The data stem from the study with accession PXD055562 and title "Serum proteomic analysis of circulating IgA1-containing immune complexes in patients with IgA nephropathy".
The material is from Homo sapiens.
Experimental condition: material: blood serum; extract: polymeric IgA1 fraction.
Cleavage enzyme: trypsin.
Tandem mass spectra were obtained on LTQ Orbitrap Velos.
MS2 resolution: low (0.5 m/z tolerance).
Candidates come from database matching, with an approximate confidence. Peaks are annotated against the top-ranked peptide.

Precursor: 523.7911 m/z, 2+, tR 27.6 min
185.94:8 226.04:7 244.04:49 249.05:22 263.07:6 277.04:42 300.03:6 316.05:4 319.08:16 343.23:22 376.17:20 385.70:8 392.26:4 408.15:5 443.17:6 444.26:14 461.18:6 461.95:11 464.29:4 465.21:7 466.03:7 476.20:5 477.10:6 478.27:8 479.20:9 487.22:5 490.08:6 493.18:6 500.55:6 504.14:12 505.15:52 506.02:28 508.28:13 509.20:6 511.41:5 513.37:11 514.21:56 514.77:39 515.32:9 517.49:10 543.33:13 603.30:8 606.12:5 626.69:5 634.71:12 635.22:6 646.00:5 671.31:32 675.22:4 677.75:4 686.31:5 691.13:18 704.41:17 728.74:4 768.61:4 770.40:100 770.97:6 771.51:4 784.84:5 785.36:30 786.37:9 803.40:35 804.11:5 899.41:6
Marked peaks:
mz,ion
263.07,y2 +DE
504.14,y4 +IK
704.41,y6 +SL
803.40,y7 +V
244.04,b2 +DK
343.23,b3 +V
543.33,b5 +SL
899.41,b8 +IKD
487.22,y4-NH3
686.31,y6-H2O
785.36,y7-H2O
226.04,b2-H2O
514.77,parent-H2O++
Peptide: DKVSLIKDE
ID confidence: moderate
Also possible: none in contention
Precursor neutral mass: 1045.568 Da